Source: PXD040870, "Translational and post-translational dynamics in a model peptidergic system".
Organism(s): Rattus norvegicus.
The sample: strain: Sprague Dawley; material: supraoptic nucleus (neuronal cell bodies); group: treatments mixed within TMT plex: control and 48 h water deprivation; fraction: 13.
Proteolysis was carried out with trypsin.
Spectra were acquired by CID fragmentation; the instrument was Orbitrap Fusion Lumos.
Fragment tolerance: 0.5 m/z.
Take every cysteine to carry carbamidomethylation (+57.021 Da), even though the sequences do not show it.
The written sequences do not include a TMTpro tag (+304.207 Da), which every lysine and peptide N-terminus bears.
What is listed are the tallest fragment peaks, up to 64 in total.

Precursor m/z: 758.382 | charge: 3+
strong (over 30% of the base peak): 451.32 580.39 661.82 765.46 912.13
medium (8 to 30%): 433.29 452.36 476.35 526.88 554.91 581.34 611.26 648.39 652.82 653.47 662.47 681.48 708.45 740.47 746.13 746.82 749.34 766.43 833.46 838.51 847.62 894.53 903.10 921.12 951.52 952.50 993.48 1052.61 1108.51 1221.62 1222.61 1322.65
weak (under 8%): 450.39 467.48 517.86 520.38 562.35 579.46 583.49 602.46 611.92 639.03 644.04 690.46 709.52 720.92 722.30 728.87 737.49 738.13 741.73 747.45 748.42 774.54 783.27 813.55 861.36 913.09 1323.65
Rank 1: QSQGQCDLTGEGQEK (confidence 0.99)
Formula: C80[13C]14H155N23[15N]4O35S
Monoisotopic mass: 2272.1251 Da
Protein: Elongation factor-like GTPase 1 (Efl1, A6JCK4)
Neutral mass: 2272.124 Da
Stretches of unproven order: G4-Q5
Fragment matches: [(433.29, "b1+"), (451.32, "y1+"), (452.36, "y1+ isotope"), (476.35, "y6++"), (517.86, "y7-H2O++"), (520.38, "b2+"), (526.88, "y7++"), (554.91, "b7++"), (562.35, "y2-H2O+"), (580.39, "y2+"), (581.34, "y2+ isotope"), (583.49, "y8++"), (602.46, "b8-H2O++"), (611.26, "b8++"), (648.39, "b3+"), (652.82, "b9-H2O++"), (661.82, "b9++"), (681.48, "b10-H2O++"), (708.45, "y3+"), (709.52, "y3+ isotope"), (720.92, "y10++"), (747.45, "y4-H2O+"), (748.42, "y4-NH3+"), (765.46, "y4+"), (766.43, "y4+ isotope"), (774.54, "b12-H2O++"), (813.55, "y12++"), (833.46, "b5+"), (838.51, "b13-H2O++"), (847.62, "b13++"), (894.53, "y5+"), (903.10, "b14-H2O++"), (912.13, "b14++"), (921.12, "y14++"), (951.52, "y6+"), (952.50, "y6+ isotope"), (993.48, "b6+"), (1052.61, "y7+"), (1108.51, "b7+"), (1221.62, "b8+"), (1222.61, "b8+ isotope"), (1322.65, "b9+"), (1323.65, "b9+ isotope")]